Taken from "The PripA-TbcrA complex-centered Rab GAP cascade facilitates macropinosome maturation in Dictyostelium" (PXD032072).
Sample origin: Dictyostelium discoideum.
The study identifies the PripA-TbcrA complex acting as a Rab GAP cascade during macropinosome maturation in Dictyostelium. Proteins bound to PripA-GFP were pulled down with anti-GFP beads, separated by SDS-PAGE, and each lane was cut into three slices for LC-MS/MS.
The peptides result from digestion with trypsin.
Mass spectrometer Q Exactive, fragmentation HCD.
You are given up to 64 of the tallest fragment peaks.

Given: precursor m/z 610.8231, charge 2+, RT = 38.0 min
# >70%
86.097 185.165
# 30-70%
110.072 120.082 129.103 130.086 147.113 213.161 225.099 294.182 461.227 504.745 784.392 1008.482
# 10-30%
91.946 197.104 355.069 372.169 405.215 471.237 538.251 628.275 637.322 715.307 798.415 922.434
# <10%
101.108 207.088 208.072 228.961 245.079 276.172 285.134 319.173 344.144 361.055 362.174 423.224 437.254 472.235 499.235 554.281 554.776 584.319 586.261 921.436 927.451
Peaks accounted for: 147.11 [y1], 294.18 [y2], 423.22 [y3], 538.25 [y4], 637.32 [y5], 784.39 [y6], 921.44 [y7], 461.23 [y7++], 1008.48 [y8], 504.75 [y8++], 554.28 [y9++], 213.16 [b2], 437.25 [b4], 584.32 [b5], 798.42 [b7], 927.45 [b8], 129.10 [y1-H2O], 130.09 [y1-NH3], 276.17 [y2-H2O], 405.22 [y3-H2O], 185.17 [a2], 197.10 [int SH-CO], 207.09 [int SH-H2O], 225.10 [int SH], 245.08 [int DE], 285.13 [int HF], 344.14 [int VDE], 362.17 [int FVD], 372.17 [int SHF], 471.24 [int VSHF], 499.24 [int HFVD], 86.10 [immonium L/I], 101.11 [immonium K], 110.07 [immonium H], 120.08 [immonium F]
Sequence: LVSHFVDEFK 99%
Molecular formula: C58H85N13O16; Calculated mass: 1219.6237 Da; Precursor error: +6.5 ppm; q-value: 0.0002; Order taken from the database: none